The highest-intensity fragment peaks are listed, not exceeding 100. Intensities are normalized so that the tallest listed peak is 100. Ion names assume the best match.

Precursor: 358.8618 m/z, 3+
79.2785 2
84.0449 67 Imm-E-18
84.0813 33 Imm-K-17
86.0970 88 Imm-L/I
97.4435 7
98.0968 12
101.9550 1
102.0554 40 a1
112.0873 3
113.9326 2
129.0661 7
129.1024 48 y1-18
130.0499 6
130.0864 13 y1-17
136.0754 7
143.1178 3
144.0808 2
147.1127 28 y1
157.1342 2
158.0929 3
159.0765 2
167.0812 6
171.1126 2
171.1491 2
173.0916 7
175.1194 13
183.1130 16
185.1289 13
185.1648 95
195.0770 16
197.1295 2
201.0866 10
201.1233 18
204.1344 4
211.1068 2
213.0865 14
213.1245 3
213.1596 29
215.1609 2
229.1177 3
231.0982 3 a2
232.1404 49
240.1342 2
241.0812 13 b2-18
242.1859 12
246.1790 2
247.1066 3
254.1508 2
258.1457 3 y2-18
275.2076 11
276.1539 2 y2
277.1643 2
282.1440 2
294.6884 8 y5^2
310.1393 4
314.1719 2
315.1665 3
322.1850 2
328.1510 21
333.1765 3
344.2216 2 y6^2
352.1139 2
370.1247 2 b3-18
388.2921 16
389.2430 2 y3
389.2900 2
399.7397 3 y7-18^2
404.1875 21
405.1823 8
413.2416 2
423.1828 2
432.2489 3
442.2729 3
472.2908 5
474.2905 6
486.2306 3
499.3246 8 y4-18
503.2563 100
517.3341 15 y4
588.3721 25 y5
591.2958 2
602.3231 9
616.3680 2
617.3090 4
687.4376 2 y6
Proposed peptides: {"EEEVAKLEK": "high, 99%"}
Modifications: none | Formula: C46H79N11O18 | Monoisotopic mass: 1073.5605 Da | Bond coverage: 6 of 8 | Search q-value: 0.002 | Protein: Rabankyrin-5 (Ankfy1, Q810B6) | Position in protein: 3-11 | Protein's organism: Mus musculus | Precursor neutral mass: 1073.564 Da | Peptide ends: one end was not made by the enzyme | Order not fixed by the main ion series: none

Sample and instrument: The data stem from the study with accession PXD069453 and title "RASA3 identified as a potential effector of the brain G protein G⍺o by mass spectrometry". The sample originates from Mus musculus. Sample details: material: whole brain lysate immunoprecipitate; treatment: anti-Gαo IP, GTPγS; dose: 100 µM nucleotide; extract: gel plug in-gel tryptic digest. The protease used was trypsin. The measurements used Q Exactive Plus as the mass spectrometer and HCD for fragmentation.